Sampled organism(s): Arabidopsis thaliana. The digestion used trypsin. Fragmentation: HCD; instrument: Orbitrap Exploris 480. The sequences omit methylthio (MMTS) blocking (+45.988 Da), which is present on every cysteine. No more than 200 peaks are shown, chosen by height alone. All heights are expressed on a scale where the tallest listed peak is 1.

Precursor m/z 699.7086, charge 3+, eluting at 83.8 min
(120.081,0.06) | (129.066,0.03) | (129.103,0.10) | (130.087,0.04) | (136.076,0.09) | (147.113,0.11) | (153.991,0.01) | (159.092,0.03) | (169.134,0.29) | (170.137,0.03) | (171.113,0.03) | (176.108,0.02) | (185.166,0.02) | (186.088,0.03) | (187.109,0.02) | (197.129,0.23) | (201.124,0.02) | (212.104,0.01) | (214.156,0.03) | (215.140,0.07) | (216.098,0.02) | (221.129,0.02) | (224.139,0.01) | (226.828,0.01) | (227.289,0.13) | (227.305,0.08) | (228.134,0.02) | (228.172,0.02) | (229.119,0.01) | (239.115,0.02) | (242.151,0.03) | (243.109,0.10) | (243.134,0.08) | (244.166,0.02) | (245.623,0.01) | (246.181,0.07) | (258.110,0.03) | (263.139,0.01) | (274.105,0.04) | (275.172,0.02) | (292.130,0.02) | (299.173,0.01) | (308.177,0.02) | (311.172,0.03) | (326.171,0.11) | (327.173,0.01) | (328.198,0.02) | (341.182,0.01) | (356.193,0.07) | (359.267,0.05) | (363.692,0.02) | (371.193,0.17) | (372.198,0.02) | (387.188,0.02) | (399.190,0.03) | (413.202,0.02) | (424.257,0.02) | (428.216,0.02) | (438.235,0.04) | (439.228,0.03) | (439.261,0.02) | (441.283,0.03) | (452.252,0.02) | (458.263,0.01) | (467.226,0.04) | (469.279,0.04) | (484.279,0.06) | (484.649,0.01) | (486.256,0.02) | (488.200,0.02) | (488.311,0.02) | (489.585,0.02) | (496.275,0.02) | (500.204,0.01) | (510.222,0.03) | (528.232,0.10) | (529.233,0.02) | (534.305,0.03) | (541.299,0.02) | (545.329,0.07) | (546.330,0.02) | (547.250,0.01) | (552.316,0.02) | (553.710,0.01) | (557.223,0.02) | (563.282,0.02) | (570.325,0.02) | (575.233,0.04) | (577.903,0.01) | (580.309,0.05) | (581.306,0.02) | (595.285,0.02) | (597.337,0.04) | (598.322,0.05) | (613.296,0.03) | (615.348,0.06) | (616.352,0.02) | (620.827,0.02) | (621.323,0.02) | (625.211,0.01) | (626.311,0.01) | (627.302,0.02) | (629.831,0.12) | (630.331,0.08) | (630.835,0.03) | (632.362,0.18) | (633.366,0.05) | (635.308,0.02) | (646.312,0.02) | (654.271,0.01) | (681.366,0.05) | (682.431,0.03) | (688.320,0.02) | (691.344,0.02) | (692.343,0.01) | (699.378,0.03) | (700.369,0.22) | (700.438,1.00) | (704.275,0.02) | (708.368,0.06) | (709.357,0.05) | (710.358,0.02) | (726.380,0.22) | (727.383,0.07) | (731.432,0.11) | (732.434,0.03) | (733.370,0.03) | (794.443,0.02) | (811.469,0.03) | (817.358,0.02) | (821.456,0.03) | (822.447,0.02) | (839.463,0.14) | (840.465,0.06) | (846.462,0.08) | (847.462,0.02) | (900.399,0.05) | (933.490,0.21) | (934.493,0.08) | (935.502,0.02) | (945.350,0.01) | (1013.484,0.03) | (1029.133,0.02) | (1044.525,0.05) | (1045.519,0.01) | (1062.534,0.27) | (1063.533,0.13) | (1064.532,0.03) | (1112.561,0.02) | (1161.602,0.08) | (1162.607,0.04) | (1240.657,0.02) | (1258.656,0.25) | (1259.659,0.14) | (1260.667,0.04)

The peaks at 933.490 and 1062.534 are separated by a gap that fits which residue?
The step is 129.044; glutamate (E) has residue mass 129.043 and matches it.

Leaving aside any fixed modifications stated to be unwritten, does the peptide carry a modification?
No modification to report.

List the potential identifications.
IEQLGGQIPVESDVSGEIVK - high, 99%

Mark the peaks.
129.103  y1-18
130.087  y1-17
147.113  y1
169.134  PV-28 internal
170.137  PV-28 internal isotope
171.113  LG internal
186.088  GQ internal
187.109  VS internal
197.129  PV internal
201.124  VE-28 internal
214.156  QL-28 internal
215.140  a2
228.134  LGG internal
228.172  y2-18
229.119  VE internal
242.151  QL internal
243.109  GGQ internal
243.134  b2
246.181  y2
258.110  EQ internal
274.105  SGE internal
299.173  QLG internal
326.171  PVE internal
327.173  PVE internal isotope
356.193  QLGG internal
359.267  y3
371.193  b3
372.198  b3 isotope
387.188  SGEI internal
413.202  PVES internal
428.216  EQLG internal
484.279  b4
488.311  y4
528.232  PVESD internal
529.233  PVESD internal isotope
541.299  b5
545.329  y5
546.330  y5 isotope
570.325  a6
580.309  b6-18
598.322  b6
620.827  y12-18^2+
621.323  y12-18^2+ isotope
627.302  PVESDV internal
629.831  y12^2+
630.331  y12^2+ isotope
630.835  y12^2+ 2nd isotope
632.362  y6
633.366  y6 isotope
708.368  b7-18
709.357  b7-17
710.358  b7-17 isotope
726.380  b7
727.383  b7 isotope
731.432  y7
732.434  y7 isotope
811.469  a8
821.456  b8-18
839.463  b8
840.465  b8 isotope
846.462  y8
847.462  y8 isotope
933.490  y9
934.493  y9 isotope
935.502  y9 2nd isotope
1044.525  y10-18
1062.534  y10
1063.533  y10 isotope
1064.532  y10 2nd isotope
1161.602  y11
1162.607  y11 isotope
1258.656  y12
1259.659  y12 isotope
1260.667  y12 2nd isotope

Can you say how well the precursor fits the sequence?
The calculated m/z is 699.7073, so the error is +1.8 ppm.

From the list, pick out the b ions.
b2, b3, b4, b5, b6, b7 and b8.

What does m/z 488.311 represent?
The peak at m/z 488.311 is the ion y4, which here means the last 4 residues (EIVK), charge 1+.

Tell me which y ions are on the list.
y1, y2, y3, y4, y5, y6, y7, y8, y9, y10, y11 and y12.